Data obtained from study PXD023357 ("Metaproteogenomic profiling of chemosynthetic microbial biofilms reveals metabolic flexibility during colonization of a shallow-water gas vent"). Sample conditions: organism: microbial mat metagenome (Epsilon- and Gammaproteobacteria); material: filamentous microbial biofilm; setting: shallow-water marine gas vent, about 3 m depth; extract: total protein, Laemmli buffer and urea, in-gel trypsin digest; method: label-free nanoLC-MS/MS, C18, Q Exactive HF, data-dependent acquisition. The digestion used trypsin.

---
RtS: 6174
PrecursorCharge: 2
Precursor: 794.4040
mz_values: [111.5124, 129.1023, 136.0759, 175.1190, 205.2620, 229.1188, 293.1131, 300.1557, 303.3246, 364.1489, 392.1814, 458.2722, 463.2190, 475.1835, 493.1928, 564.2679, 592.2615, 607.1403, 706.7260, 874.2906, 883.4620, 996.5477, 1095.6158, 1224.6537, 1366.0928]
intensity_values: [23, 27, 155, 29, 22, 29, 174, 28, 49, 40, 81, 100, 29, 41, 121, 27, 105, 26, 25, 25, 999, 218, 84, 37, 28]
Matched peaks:
  136.08 imm. Y
  175.12 y1+
  229.12 internal EV
  293.11 internal YE
  364.15 b3+
  392.18 internal YEV
  458.27 y4+
  463.22 internal AYEV
  475.18 b4-H2O+
  493.19 b4+
  564.27 a5+
  592.26 b5+
  883.46 y9+
  996.55 y10+
  1095.62 y11+
  1224.65 y12+
Proposed peptide: EAYEVIPGGVDSPVR (prob. 90%)
Elemental formula: C70H110N18O24; Theoretical neutral mass: 1586.7940 Da; Matched intensity: 90%; Backbone bonds with an ion: 6 of 14; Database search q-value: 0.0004; Stretches of unproven order: E1-Y3, P7-D11, S12-V14